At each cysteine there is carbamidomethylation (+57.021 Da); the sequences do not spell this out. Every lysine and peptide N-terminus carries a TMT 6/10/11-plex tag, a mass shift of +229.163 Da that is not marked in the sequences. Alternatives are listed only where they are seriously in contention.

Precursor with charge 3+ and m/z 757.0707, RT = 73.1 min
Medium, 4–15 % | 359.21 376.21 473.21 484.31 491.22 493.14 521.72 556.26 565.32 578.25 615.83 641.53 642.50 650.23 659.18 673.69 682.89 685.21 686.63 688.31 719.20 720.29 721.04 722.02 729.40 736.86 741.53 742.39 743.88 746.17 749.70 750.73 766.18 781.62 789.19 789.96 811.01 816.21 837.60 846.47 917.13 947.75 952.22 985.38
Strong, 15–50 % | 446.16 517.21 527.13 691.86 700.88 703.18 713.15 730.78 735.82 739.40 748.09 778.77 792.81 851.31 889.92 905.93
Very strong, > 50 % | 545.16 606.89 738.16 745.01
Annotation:
y1 +K 376.21
y2 +D 491.22
y3 +S 578.25
y4 +C 738.16
y5 +I 851.31
y12^2+ 749.70
b7 985.38
b8^2+ +G 521.72
b9^2+ +S 565.32
b10^2+ +T 615.83
b13^2+ +STI 766.18
b14^2+ +C 846.47
b15^2+ +S 889.92
y1-NH3 359.21
y2-H2O 473.21
y4-H2O 720.29
b9-H2O^2+ 556.26
b10-H2O^2+ 606.89
b12-H2O^2+ 700.88
Matches:
- LEAVETLGSTSTICSDK (very likely)
Mods: only the fixed ones
Precursor error: -1.0 ppm
Intensity explained: 32%
Backbone bonds with an ion: 10 of 16
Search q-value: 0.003
Neutral mass: 2268.190 Da
Specificity: one end was not made by the enzyme

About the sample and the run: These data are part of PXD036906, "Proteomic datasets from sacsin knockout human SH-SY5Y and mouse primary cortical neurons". The sample derives from Mus musculus. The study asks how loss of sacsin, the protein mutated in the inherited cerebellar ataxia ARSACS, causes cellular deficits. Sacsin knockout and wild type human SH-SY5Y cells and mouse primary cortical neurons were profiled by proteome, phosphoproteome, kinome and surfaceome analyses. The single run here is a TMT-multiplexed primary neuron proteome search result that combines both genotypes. Proteolytic enzyme: trypsin. The peptide ions were fragmented by CID. Fragment m/z values are accurate only to about 0.5.